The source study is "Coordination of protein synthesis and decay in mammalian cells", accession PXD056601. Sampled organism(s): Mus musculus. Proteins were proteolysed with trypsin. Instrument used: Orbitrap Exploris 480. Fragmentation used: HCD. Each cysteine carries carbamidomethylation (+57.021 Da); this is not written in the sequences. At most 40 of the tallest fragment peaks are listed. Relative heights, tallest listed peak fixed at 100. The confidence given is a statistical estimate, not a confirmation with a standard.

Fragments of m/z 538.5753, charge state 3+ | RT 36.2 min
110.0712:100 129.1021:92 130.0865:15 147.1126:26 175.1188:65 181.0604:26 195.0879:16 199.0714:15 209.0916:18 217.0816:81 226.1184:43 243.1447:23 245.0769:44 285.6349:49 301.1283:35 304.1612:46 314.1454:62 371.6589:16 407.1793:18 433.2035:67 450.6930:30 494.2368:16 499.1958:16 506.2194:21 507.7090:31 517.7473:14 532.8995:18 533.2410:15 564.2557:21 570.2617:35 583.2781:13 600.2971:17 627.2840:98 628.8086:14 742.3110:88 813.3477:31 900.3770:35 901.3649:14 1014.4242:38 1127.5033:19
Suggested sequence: DENKLNSAN[Deamidated]GHEER
Conf.: 99%
Alternatives: -
Chemical formula: C63H100N22O28
Share of listed intensity explained: 71%
Backbone bonds with an ion: 11 of 13
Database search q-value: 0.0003
Species: Mus musculus
Measured neutral mass: 1612.704 Da
Stretches of unproven order: D1-E2, N3-K4
Assignments: y1 175.1188 | y2 304.1612 | y3 433.2035 | y4 570.2617 | y4++ 285.6349 | y5 627.2840 | y5++ 314.1454 | y6 742.3110 | y6++ 371.6589 | y7 813.3477 | y7++ 407.1793 | y8 900.3770 | y8++ 450.6930 | y9 1014.4242 | y10 1127.5033 | y10++ 564.2557 | b2 245.0769 | b5 600.2971 | a2 217.0816 | precursor-NH3+++ 532.8995 | int GH 195.0879 | int NK 243.1447 | immonium H 110.0712